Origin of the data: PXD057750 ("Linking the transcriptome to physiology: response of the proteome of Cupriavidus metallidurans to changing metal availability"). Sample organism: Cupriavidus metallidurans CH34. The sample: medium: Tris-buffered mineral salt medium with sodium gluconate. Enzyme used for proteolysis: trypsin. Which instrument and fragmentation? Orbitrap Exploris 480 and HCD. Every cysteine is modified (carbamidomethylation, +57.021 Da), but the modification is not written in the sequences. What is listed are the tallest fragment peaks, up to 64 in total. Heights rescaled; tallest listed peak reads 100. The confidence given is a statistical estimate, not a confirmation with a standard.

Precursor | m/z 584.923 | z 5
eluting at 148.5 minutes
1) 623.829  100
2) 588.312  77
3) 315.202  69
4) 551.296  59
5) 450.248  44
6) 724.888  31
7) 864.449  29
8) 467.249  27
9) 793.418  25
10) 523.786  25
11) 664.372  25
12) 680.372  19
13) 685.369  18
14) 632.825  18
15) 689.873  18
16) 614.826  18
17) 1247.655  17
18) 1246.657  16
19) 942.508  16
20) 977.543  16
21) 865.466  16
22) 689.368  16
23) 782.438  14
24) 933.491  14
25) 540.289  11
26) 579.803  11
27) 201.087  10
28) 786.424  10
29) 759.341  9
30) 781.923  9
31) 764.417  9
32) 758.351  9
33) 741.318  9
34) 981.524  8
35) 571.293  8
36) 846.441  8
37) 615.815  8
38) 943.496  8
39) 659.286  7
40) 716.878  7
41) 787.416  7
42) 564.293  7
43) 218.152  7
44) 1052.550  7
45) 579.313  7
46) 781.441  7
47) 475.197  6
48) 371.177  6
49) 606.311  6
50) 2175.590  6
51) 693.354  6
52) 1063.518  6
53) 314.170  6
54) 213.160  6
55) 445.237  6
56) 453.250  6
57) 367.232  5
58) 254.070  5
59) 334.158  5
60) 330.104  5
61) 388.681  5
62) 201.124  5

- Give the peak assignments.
  - 218.152: y2 +AK
- 315.202: y3 +P
- 588.312: y5 +CI
- 685.369: y6 +P
- 786.424: y7 +T
- 942.508: y9 +GV
- 540.289: y10++ +H
- 632.825: y12++ +AN
- 689.368: y13++ +L
- 724.888: y14++ +A
- 933.491: b9
- 467.249: b9++
- 523.786: b10++ +I
- 1246.657: b12 +EA
- 623.829: b12++
- 680.372: b13++ +L
- 201.124: y2-NH3
- 571.293: y5-NH3
- 579.313: b11-H2O++
- 579.803: b11-NH3++
- 614.826: b12-H2O++
- 981.524: b19-NH3++
- 201.087: internal EA
- 314.170: internal IEA
- 371.177: internal PCI
- 689.873: y13++ 13C
- 1247.655: b12 13C

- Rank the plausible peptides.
  GHSGVRPELIEALLALANHGVTPCIPAK
Confidence: 99%
Likely co-fragmented peptide: NAFNETVIAELTGAFR [z=3] - y4 450.248, y5 551.296, y7 793.418, y9 977.543